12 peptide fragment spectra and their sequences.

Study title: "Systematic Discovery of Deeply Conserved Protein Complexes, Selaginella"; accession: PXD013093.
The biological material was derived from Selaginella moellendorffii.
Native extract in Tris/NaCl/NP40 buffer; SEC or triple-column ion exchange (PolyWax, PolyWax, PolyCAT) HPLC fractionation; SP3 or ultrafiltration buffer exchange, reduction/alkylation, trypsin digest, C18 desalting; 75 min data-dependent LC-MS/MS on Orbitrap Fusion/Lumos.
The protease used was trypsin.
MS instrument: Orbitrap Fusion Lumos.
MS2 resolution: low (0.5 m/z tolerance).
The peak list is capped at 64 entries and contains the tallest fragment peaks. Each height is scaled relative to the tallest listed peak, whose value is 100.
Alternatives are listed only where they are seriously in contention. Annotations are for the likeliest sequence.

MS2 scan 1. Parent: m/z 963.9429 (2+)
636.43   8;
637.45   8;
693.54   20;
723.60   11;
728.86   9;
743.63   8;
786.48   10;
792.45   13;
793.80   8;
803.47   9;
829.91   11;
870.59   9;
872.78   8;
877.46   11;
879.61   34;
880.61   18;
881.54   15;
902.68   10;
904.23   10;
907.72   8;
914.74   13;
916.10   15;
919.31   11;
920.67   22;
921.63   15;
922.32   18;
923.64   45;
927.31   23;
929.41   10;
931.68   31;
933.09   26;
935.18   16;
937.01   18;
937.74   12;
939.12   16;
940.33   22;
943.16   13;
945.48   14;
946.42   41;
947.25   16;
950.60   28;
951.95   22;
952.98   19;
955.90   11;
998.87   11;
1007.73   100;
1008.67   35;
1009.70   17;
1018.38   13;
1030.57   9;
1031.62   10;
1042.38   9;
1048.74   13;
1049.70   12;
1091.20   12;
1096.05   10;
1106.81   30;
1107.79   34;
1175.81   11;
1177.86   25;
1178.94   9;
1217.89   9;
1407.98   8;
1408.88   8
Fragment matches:
y(12) 1007.73
y(12) isotope 1008.67
y(10) 879.61
y(13) 1106.81
y(11) 950.60
y(14) 1177.86
b(9) 920.67
y(8) 693.54
y(10) isotope 880.61
b(9) isotope 921.63
b(11) 1048.74
b(9)-H2O 902.68
y(14) isotope 1178.94
b(8)-H2O 803.47
y(16) isotope 1408.88
y(16) 1407.98
y(7) 636.43
Top hit: M(ox)VGESTEAVGASVGGGSSSNK (90%)
Theoretical neutral mass: 1925.8636 Da
Residues the ladder does not order: M1-S5, T6-E7, S12-V13, G15-K21

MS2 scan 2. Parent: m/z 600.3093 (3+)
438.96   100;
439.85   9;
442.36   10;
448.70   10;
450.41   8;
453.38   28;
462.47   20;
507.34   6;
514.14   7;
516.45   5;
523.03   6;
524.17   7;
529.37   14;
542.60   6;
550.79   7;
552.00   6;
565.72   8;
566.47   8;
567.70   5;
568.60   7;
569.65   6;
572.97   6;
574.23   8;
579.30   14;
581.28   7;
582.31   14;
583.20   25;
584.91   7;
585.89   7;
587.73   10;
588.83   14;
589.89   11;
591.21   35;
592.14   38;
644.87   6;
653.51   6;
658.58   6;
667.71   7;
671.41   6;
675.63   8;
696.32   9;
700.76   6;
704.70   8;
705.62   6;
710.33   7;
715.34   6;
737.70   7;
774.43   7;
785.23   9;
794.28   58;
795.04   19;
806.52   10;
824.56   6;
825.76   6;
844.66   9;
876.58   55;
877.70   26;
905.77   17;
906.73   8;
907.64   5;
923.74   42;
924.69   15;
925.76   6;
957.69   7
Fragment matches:
y(7)(2+) 438.96
y(15)(2+) 794.28
y(7) 876.58
b(10) 923.74
b(10)-H2O(2+) 453.38
y(7) isotope 877.70
b(10)(2+) 462.47
b(10) isotope 924.69
b(9) 824.56
y(12)(2+) 671.41
Top hit: VIASSHAASVPDDVFQR (98%)
Theoretical neutral mass: 1797.9010 Da
Residues the ladder does not order: V1-I2, A3-S5, H6-S9, P11-R17

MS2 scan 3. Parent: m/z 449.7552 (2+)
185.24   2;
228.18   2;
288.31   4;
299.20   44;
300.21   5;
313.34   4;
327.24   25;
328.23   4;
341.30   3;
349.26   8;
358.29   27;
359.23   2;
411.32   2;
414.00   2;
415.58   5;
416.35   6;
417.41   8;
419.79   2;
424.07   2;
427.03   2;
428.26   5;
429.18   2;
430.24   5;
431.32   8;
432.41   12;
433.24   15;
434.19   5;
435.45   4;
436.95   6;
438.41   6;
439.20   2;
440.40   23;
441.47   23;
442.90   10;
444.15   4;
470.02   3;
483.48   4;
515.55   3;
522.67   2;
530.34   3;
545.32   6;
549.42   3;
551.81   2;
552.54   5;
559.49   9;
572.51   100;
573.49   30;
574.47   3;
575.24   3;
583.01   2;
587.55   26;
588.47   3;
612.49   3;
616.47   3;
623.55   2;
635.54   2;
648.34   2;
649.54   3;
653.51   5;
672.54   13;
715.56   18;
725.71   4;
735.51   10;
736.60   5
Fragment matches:
y(6) 572.51
a(2) 299.20
y(6) isotope 573.49
b(2) 327.24
y(7) 735.51
y(4) 416.35
b(6) 653.51
y(7) isotope 736.60
y(3)-H2O 341.30
Top hit: YYGVGIVK (99%)
Theoretical neutral mass: 897.4960 Da
Residues the ladder does not order: G3-V4, G5-I6, V7-K8

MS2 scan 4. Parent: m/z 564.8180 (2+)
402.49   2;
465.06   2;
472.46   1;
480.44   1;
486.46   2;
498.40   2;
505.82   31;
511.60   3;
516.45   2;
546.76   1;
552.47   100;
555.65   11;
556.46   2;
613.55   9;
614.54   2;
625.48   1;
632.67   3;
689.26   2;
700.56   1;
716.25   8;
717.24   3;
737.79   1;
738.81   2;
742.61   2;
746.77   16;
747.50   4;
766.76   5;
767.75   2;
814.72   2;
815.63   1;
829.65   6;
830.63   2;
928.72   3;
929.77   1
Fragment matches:
parent-H2O(2+) 555.65
y(5) or b(6) 613.55
y(7) 829.65
y(8) 928.72
y(7) isotope 830.63
y(8)(2+) 465.06
y(8) isotope 929.77
Top hit: ISVSEPEIVR (90%)
Theoretical neutral mass: 1127.6186 Da
Residues the ladder does not order: I1-S2, S4-R10

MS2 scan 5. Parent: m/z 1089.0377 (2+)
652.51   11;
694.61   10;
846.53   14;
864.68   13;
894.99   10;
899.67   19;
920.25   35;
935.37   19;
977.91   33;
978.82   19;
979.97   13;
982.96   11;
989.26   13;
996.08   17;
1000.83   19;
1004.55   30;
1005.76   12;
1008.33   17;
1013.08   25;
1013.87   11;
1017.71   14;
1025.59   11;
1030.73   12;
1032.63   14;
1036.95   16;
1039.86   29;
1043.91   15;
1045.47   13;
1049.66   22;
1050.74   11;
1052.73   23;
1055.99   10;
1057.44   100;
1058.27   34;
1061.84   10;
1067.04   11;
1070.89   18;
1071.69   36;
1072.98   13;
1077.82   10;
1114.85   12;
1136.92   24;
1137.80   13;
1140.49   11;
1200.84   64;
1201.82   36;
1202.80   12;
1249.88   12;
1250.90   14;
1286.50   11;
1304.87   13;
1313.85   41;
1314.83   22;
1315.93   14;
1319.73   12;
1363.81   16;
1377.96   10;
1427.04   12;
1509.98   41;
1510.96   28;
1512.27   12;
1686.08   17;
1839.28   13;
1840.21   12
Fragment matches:
y(10) 1200.84
y(11) 1313.85
y(10) isotope 1201.82
y(16)(2+) 920.25
b(10) 977.91
y(11) isotope 1314.83
b(10) isotope 978.82
y(7) 899.67
b(9)-H2O 846.53
y(19)(2+) 1032.63
b(9) 864.68
y(16) 1839.28
y(16) isotope 1840.21
y(12) 1427.04
a(7) 652.51
Top hit: LGPAPDEALISTIM(ox)EM(ox)GFPR (90%)
Theoretical neutral mass: 2176.0544 Da
Residues the ladder does not order: G2-A4, P5-A8, S11-I13, M14-R20

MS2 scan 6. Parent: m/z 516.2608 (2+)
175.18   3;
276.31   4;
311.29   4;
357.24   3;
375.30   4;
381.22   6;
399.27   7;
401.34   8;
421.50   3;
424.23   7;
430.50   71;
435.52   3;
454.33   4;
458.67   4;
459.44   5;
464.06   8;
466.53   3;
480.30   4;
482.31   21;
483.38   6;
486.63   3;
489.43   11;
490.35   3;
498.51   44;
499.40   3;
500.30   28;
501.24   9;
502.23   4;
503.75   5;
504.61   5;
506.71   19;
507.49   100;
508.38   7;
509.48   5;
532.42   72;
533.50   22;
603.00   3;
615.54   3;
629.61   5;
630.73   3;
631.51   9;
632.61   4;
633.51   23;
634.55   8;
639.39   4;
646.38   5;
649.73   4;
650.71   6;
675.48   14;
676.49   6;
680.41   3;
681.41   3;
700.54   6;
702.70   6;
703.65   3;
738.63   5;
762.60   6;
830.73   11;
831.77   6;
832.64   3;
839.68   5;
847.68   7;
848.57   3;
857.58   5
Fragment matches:
parent-H2O(2+) 507.49
y(4) 532.42
y(7)(2+) 430.50
b(5) 500.30
y(5) 633.51
y(4) isotope 533.50
b(5)-H2O 482.31
b(5) isotope 501.24
y(5) isotope 634.55
b(4) 399.27
b(5)-H2O isotope 483.38
b(4)-H2O 381.22
y(6) 762.60
b(8) 857.58
y(1) 175.18
y(5)-H2O 615.54
y(3) 435.52
Top hit: DGPETPFIR (99%)
Theoretical neutral mass: 1030.5084 Da
Residues the ladder does not order: D1-G2, F7-I8

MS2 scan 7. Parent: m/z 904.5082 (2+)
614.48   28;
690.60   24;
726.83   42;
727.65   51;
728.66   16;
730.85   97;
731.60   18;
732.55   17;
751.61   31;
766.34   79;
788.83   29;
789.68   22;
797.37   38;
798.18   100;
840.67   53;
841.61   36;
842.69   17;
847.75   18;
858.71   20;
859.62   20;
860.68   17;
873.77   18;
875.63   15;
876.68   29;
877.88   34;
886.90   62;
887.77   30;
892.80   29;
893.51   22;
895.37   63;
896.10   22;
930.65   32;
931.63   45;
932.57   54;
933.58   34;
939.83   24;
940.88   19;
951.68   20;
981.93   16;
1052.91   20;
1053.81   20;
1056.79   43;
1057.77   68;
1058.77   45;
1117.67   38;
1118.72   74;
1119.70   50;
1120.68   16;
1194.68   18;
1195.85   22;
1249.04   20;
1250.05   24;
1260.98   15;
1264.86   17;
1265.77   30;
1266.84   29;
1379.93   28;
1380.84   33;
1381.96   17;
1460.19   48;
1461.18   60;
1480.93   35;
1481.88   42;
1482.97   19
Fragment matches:
y(13)(2+) 730.85
y(14)(2+) 766.34
parent-H2O(2+) 895.37
y(7) 840.67
y(6) 727.65
y(13) 1460.19
y(7) isotope 841.61
y(5) 614.48
y(8) 939.83
b(9)-NH3 951.68
y(9) 1052.91
y(11) 1249.04
y(15)(2+) 847.75
b(11) 1194.68
y(6) isotope 728.66
Top hit: NYAPNPVLVIIDVQPR (99%)
Theoretical neutral mass: 1806.9992 Da
Residues the ladder does not order: P4-N5, P6-V7, D12-R16

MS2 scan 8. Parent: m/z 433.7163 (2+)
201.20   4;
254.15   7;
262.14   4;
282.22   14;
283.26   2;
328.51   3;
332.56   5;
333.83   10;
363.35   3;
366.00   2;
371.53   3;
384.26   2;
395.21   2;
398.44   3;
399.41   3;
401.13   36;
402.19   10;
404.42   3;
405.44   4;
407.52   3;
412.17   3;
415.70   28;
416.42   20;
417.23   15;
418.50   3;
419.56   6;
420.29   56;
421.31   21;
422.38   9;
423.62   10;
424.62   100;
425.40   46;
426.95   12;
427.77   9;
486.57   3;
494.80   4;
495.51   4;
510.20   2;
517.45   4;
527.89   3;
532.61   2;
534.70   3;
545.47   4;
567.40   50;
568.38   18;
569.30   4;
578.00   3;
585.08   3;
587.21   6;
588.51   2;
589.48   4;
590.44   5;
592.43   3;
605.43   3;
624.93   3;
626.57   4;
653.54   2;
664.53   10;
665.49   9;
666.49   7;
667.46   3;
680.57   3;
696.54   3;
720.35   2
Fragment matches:
parent-H2O(2+) 424.62
y(4) 420.29
y(5) 567.40
y(4) isotope 421.31
y(5) isotope 568.38
b(3)-H2O 282.22
y(6)(2+) 333.83
y(2) 262.14
b(2) 201.20
y(3) 363.35
b(6) 605.43
Top hit: EAVFGTDK (99%)
Theoretical neutral mass: 865.4181 Da
Residues the ladder does not order: E1-A2, D7-K8

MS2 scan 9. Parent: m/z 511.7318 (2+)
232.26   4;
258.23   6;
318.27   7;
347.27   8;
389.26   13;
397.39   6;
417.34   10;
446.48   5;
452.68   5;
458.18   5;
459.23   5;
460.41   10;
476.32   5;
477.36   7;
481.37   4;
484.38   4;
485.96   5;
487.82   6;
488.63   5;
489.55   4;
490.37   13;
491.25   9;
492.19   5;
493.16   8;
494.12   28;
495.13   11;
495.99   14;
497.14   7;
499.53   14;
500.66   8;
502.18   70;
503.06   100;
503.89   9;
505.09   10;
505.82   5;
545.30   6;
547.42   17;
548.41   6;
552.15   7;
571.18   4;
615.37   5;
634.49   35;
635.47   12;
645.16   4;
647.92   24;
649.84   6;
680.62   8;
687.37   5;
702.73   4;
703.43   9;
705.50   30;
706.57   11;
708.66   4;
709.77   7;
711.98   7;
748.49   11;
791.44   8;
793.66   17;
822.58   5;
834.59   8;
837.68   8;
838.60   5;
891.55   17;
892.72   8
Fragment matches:
parent-H2O(2+) 503.06
y(6) 634.49
y(7) 705.50
y(5) 547.42
y(9) 891.55
b(4) 389.26
y(6) isotope 635.47
y(7) isotope 706.57
y(4) 460.41
y(3) 347.27
y(8) 834.59
y(9) isotope 892.72
b(8) 791.44
b(3) 318.27
b(6)-H2O 545.30
y(5) isotope 548.41
b(5) 476.32
y(7)-H2O 687.37
y(2) 232.26
Top hit: MGEASSLDGR (99%)
Theoretical neutral mass: 1021.4499 Da
Residues the ladder does not order: G9-R10

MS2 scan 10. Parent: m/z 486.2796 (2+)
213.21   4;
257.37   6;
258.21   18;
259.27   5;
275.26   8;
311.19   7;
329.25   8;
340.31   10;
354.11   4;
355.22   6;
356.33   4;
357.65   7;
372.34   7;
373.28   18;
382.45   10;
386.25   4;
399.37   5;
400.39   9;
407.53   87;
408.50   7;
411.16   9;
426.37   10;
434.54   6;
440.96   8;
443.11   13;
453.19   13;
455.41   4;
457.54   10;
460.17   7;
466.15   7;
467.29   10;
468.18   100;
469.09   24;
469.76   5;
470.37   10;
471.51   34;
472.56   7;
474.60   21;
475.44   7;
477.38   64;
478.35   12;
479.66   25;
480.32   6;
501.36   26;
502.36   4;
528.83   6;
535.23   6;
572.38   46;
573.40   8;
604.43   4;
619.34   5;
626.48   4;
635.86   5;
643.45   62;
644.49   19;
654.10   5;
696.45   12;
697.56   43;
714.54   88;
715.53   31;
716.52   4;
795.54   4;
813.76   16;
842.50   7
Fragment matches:
y(7) 714.54
y(8)(2+) 407.53
parent-H2O(2+) 477.38
y(6) 643.45
y(5) 572.38
b(8) 697.56
y(7) isotope 715.53
y(4) 501.36
y(6) isotope 644.49
b(3) 258.21
y(9)(2+) 443.11
y(7)-H2O 696.45
b(5) 400.39
b(4) 329.25
y(5) isotope 573.40
y(2) 275.26
a(5) 372.34
b(4)-H2O 311.19
y(2)-H2O 257.37
y(3)-H2O 386.25
y(8)-H2O 795.54
y(4) isotope 502.36
y(6)-NH3 626.48
Top hit: SAVAAAPEKK (99%)
Theoretical neutral mass: 970.5447 Da
Residues the ladder does not order: P7-E8

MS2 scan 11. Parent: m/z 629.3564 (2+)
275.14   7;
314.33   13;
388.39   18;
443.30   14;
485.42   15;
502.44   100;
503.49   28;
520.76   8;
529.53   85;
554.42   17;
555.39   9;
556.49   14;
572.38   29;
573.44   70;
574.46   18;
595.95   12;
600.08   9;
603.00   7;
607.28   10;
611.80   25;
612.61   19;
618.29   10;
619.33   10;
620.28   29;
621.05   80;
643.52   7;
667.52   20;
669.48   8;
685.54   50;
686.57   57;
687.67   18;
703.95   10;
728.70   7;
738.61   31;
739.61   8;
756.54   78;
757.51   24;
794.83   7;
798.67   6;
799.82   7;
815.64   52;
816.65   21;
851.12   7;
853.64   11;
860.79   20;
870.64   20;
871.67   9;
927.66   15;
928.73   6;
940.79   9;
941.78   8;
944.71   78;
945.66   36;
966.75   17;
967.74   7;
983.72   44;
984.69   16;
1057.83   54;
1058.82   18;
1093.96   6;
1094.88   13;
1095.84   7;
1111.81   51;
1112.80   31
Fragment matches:
y(4) 502.44
y(9)(2+) 529.53
b(7) 756.54
y(8) 944.71
y(5) 573.44
y(6) 686.57
y(9) 1057.83
y(7) 815.64
b(10) 1111.81
b(6) 685.54
b(9) 983.72
y(8) isotope 945.66
b(10) isotope 1112.80
b(5) 572.38
y(4) isotope 503.49
b(7) isotope 757.51
y(7) isotope 816.65
b(8) 870.64
b(6)-H2O 667.52
y(9) isotope 1058.82
y(6) isotope 687.67
y(3) 388.39
y(5) isotope 574.46
b(9)-NH3 966.75
b(5)-H2O 554.42
b(9) isotope 984.69
y(8)-NH3 927.66
y(4)-NH3 485.42
y(5)-NH3 556.49
b(4) 443.30
b(3) 314.33
b(8)-NH3 853.64
b(8) isotope 871.67
a(7) 728.70
b(9)-NH3 isotope 967.74
y(8)-NH3 isotope 928.73
y(7)-NH3 798.67
Top hit: SLIEELANLQK (99%)
Theoretical neutral mass: 1256.6976 Da
Residues the ladder does not order: S1-L2

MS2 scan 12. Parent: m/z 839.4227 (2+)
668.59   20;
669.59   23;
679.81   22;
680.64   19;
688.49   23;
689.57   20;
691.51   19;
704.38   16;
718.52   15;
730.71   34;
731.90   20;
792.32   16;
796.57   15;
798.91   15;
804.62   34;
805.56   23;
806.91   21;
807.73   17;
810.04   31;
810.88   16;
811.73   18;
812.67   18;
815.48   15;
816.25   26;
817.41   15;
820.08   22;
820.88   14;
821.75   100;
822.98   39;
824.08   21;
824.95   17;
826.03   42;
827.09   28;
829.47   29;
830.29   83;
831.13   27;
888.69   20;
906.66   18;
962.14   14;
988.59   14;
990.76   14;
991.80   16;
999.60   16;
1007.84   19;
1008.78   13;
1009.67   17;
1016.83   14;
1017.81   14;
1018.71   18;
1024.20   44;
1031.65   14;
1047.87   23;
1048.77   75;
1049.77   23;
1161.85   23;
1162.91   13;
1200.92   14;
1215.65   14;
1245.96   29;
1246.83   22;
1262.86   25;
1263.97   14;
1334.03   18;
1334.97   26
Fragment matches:
parent-H2O(2+) 830.29
y(9) 1048.77
y(11) 1262.86
y(9) isotope 1049.77
y(10) 1161.85
y(12) 1334.03
y(11) isotope 1263.97
y(10) isotope 1162.91
Top hit: TNEATINEM(ox)LDLAVK (90%)
Theoretical neutral mass: 1676.8291 Da
Residues the ladder does not order: T1-E3, N7-K15